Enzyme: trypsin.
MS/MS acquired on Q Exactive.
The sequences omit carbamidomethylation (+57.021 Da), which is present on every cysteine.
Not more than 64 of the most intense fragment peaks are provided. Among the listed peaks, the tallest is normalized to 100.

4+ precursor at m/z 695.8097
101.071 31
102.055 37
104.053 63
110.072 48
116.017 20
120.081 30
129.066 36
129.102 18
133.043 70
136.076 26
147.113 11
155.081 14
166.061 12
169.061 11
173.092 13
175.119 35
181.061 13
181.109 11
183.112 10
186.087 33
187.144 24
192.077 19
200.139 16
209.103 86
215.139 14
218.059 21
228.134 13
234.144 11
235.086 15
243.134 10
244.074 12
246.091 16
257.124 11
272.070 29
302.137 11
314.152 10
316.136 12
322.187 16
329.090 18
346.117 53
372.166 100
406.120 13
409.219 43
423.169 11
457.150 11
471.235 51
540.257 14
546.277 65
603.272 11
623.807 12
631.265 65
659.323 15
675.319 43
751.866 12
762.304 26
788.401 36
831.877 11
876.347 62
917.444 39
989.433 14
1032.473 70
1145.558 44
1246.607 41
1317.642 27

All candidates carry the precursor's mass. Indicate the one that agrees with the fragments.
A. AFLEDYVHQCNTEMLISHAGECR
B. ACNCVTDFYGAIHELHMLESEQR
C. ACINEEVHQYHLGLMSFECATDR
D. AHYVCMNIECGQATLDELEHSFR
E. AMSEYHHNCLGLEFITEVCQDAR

The answer is D, AHYVCMNIECGQATLDELEHSFR. A count of matched b and y ions gives 1 for A, 2 for B, 2 for C, 23 for D and 1 for E.

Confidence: 0.99
Peaks accounted for: {"imm. Q": 101.071, "imm. E": 102.055, "imm. M": 104.053, "imm. H": 110.072, "imm. F": 120.081, "imm. C(cam)": 133.043, "imm. Y": 136.076, "int AT-H2O": 155.081, "int AT": 173.092, "y1": 175.119, "a2": 181.109, "int GQ": 186.087, "int TL-CO": 187.144, "int NI-CO": 200.139, "b2": 209.103, "int TL": 215.139, "int CG": 218.059, "int NI": 228.134, "int IE": 243.134, "int MN": 246.091, "int GQA": 257.124, "b5(2+)": 316.136, "y2": 322.187, "int CGQ": 346.117, "b3": 372.166, "int CMN": 406.120, "y3": 409.219, "int YVC": 423.169, "b4": 471.235, "y4": 546.277, "a5": 603.272, "y10(2+)": 623.807, "b5": 631.265, "y11(2+)": 659.323, "y5": 675.319, "y13(2+)": 751.866, "b6": 762.304, "y6": 788.401, "y14(2+)": 831.877, "b7": 876.347, "y7": 917.444, "b8": 989.433, "y8": 1032.473, "y9": 1145.558, "y10": 1246.607, "y11": 1317.642}